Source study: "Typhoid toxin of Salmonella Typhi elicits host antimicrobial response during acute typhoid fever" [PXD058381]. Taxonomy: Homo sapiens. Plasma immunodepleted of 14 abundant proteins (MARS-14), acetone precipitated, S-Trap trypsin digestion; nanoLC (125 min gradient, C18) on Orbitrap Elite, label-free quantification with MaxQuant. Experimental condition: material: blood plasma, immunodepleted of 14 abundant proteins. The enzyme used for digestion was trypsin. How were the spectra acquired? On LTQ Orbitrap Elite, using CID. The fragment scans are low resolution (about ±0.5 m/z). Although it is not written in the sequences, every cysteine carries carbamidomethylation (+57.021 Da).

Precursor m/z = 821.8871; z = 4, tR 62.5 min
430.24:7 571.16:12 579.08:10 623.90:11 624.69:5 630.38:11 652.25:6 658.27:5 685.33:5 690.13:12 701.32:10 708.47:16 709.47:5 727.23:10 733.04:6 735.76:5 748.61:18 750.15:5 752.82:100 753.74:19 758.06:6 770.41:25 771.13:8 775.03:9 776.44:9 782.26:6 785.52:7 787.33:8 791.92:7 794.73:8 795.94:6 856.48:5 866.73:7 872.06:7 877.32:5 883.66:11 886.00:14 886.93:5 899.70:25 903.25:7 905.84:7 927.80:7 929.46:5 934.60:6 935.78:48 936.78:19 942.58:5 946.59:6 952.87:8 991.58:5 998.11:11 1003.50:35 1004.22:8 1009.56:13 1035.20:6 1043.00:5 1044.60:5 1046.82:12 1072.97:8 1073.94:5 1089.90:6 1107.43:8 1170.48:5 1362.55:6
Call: DGSPDVTTADIGANTPDATKGCPDVQASLPDAK (90%)
Theoretical neutral mass: 3283.5150 Da
Precursor mass error: +1.3 ppm
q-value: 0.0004
Protein match: N-acetylmuramoyl-L-alanine amidase (PGLYRP2, Q96PD5)
Precursor neutral mass: 3283.519 Da
Order not shown by the fragments: D1-S3, P4-V6, T7-D10, G12-A13, N14-T15, P16-C22, P23-Q26, S28-L29, P30-K33
Identified fragments:
430.24 7 y4
571.16 12 b6
579.08 10 unassigned
623.90 11 unassigned
624.69 5 unassigned
630.38 11 y6
652.25 6 unassigned
658.27 5 unassigned
685.33 5 unassigned
690.13 12 unassigned
701.32 10 y7
708.47 16 b15++
709.47 5 unassigned
727.23 10 unassigned
733.04 6 unassigned
735.76 5 unassigned
748.61 18 unassigned
750.15 5 unassigned
752.82 100 unassigned
753.74 19 unassigned
758.06 6 unassigned
770.41 25 unassigned
771.13 8 unassigned
775.03 9 unassigned
776.44 9 y23+++
782.26 6 unassigned
785.52 7 unassigned
787.33 8 unassigned
791.92 7 unassigned
794.73 8 unassigned
795.94 6 unassigned
856.48 5 unassigned
866.73 7 unassigned
872.06 7 unassigned
877.32 5 unassigned
883.66 11 unassigned
886.00 14 unassigned
886.93 5 unassigned
899.70 25 unassigned
903.25 7 unassigned
905.84 7 unassigned
927.80 7 unassigned
929.46 5 unassigned
934.60 6 unassigned
935.78 48 y18++
936.78 19 unassigned
942.58 5 unassigned
946.59 6 unassigned
952.87 8 unassigned
991.58 5 unassigned
998.11 11 unassigned
1003.50 35 y30-H2O+++ or y30-NH3+++
1004.22 8 unassigned
1009.56 13 y30+++
1035.20 6 unassigned
1043.00 5 y20++
1044.60 5 unassigned
1046.82 12 unassigned
1072.97 8 b22++
1073.94 5 unassigned
1089.90 6 unassigned
1107.43 8 y22++
1170.48 5 unassigned
1362.55 6 unassigned